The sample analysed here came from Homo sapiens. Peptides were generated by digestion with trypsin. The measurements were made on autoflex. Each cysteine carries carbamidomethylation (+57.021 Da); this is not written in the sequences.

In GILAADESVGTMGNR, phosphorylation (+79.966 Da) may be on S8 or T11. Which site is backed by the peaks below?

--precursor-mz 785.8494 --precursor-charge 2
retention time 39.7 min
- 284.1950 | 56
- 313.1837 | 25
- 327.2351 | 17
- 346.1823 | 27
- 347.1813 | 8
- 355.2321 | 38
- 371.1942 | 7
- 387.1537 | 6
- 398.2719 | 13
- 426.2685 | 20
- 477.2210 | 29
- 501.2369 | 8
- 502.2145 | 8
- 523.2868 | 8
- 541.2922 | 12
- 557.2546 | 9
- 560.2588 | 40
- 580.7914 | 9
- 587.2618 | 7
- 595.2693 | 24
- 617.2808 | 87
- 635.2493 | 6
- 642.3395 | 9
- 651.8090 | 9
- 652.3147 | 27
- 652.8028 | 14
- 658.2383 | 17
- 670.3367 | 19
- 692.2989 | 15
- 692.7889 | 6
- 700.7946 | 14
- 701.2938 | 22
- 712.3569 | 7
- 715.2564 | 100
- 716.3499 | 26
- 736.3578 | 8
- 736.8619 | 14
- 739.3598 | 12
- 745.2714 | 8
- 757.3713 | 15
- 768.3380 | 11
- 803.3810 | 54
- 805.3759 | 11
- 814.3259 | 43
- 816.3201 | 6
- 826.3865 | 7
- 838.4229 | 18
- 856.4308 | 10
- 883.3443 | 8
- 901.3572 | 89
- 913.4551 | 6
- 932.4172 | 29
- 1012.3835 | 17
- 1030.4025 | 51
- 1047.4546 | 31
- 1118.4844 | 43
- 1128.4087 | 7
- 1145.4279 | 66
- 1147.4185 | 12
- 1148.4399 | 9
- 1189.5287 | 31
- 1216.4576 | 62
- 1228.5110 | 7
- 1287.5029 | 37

With the modification on T11 there is a fit to y5 at 658.2383, y6 at 715.2564 and y7 at 814.3259; with it on S8 there is not. The site is T11, that is, GILAADESVGT(ph)MGNR.

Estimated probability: 0.99
Matched peaks:
284.1950	b3
327.2351	a4
346.1823	y3
355.2321	b4
371.1942	int(LAAD)
398.2719	a5
426.2685	b5
477.2210	y4
523.2868	b6-18
541.2922	b6
560.2588	y5-98
595.2693	y12-98^2
617.2808	y6-98
635.2493	y12-18^2
642.3395	a7
651.8090	y13-98^2
658.2383	y5
670.3367	b7
700.7946	y13^2
701.2938	y13^2+i
715.2564	y6
716.3499	y7-98
736.8619	parent-98^2
739.3598	b8-18
757.3713	b8
803.3810	y8-98
814.3259	y7
838.4229	b9-18
856.4308	b9
883.3443	y8-18
901.3572	y8
913.4551	b10
932.4172	y9-98
1012.3835	y9-18
1030.4025	y9
1047.4546	y10-98
1118.4844	y11-98
1128.4087	y10-17
1145.4279	y10
1189.5287	y12-98
1216.4576	y11
1287.5029	y12